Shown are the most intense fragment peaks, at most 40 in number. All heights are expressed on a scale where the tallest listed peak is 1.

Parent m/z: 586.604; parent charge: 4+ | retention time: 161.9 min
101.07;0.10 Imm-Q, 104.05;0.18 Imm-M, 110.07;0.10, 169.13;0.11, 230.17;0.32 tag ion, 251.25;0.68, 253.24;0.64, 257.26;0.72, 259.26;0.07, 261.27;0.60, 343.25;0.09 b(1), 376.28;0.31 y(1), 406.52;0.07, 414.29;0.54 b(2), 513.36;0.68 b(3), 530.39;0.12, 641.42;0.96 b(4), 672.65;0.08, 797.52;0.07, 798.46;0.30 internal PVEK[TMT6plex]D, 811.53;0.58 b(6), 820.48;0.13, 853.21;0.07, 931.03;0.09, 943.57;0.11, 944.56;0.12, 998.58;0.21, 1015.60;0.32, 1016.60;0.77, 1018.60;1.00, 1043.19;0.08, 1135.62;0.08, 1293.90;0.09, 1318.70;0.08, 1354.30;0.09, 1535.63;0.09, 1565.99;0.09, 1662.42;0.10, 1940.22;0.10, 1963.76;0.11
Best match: [TMT6plex]-LAVQLGMLDPVEK[TMT6plex]DK[TMT6plex] (0.90)
Modifications: a TMT 6/10/11-plex tag on the N-terminus, a TMT 6/10/11-plex tag on K13 and a TMT 6/10/11-plex tag on K15; Calculated monoisotopic mass: 2342.3852 Da; Explained intensity: 37%; Cleavages seen: 6 of 14; Protein's organism: Mytilus galloprovincialis; Measured neutral mass: 2342.387 Da

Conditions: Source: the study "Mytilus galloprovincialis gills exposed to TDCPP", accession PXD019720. Source species: Mytilus galloprovincialis. Digestion of the proteins employed trypsin. Data were collected on LTQ Orbitrap Elite.